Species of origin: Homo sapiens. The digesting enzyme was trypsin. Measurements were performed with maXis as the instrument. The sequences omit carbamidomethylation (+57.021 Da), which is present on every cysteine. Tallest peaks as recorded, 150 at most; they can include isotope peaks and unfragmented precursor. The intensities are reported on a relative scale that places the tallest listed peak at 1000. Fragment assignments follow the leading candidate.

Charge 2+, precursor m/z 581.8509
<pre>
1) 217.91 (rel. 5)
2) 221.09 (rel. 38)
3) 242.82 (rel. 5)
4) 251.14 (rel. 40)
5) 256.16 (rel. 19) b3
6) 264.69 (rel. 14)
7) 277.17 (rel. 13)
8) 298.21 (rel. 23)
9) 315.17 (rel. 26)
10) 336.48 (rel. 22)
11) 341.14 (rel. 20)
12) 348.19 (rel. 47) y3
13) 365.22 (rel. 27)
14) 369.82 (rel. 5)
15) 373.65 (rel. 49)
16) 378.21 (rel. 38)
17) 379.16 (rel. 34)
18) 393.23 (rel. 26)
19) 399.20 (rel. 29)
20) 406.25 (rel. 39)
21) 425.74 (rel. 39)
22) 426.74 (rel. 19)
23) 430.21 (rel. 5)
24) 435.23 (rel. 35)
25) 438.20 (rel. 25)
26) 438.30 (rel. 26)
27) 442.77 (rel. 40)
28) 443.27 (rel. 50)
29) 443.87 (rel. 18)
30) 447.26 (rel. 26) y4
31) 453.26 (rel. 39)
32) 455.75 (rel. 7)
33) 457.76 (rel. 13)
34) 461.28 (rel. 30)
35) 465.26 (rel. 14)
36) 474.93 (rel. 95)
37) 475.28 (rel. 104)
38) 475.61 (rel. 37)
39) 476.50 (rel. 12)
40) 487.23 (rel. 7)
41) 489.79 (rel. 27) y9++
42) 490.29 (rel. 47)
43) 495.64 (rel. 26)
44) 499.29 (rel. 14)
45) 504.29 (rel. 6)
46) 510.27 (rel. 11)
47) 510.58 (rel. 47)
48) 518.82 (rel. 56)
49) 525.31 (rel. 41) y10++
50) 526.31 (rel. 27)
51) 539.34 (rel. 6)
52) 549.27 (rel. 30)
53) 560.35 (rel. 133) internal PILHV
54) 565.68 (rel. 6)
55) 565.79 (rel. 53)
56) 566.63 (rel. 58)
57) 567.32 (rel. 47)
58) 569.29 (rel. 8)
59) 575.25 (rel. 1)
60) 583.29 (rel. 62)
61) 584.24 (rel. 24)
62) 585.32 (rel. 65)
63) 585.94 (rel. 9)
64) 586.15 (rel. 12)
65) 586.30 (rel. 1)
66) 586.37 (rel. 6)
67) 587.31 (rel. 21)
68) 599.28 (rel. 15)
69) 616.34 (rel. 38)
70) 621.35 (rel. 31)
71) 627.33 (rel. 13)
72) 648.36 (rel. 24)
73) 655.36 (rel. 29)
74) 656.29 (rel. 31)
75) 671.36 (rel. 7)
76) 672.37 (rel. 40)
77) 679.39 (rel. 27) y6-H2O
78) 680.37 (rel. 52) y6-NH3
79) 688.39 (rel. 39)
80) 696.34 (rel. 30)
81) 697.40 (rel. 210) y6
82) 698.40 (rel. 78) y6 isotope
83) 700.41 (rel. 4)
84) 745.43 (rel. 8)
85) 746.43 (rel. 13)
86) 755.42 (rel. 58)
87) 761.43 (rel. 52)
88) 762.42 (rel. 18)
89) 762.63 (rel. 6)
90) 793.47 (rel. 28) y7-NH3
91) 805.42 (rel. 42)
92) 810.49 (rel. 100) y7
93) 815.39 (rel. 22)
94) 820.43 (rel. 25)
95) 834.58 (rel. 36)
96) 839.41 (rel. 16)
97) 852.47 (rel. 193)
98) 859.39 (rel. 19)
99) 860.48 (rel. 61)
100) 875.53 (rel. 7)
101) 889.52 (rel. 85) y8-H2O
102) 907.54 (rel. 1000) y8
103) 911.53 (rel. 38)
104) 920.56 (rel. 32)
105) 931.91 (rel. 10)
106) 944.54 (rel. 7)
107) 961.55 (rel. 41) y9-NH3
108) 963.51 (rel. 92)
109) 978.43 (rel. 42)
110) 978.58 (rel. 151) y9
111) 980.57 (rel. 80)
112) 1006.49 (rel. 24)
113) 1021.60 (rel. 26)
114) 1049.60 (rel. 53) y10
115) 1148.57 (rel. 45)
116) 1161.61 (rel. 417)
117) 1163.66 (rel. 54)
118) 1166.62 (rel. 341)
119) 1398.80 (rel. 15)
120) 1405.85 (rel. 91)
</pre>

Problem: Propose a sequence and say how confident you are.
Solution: IAAPILHVNSK
Match confidence: 99%

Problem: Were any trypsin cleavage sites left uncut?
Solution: The peptide contains none.

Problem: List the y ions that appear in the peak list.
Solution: y3, y4, y6, y7, y8, y9 and y10.

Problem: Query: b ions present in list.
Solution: b3.